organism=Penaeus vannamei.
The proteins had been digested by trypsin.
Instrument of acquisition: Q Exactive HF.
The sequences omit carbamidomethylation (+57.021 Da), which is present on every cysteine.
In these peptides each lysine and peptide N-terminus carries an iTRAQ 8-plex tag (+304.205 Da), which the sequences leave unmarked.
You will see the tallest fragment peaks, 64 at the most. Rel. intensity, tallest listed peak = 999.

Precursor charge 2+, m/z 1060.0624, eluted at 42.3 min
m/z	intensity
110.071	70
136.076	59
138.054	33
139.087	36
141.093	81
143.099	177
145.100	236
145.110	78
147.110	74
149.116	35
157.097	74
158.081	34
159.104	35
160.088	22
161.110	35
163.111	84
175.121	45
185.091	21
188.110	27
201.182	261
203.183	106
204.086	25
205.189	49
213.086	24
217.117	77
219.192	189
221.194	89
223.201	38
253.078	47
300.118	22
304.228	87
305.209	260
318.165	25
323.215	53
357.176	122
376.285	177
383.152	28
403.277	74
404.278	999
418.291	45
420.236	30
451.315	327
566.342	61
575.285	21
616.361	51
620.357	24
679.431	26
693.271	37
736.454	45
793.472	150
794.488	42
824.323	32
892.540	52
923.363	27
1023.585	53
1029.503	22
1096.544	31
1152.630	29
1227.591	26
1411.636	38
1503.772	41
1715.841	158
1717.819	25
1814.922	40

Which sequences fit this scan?
  VPDSTYEMVGGLDK - very high

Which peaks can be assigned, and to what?
136.076 (imm(Y)); 157.097 (VG internal); 185.091 (PD-CO internal); 213.086 (PD internal); 300.118 (PDS internal); 376.285 (a1); 404.278 (b1); 451.315 (y1); 566.342 (y2); 616.361 (b3); 679.431 (y3); 693.271 (PDSTYE internal); 736.454 (y4); 793.472 (y5); 892.540 (y6); 1023.585 (y7); 1096.544 (b7); 1152.630 (y8); 1227.591 (b8); 1503.772 (y11); 1715.841 (y13)

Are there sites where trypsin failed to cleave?
Zero.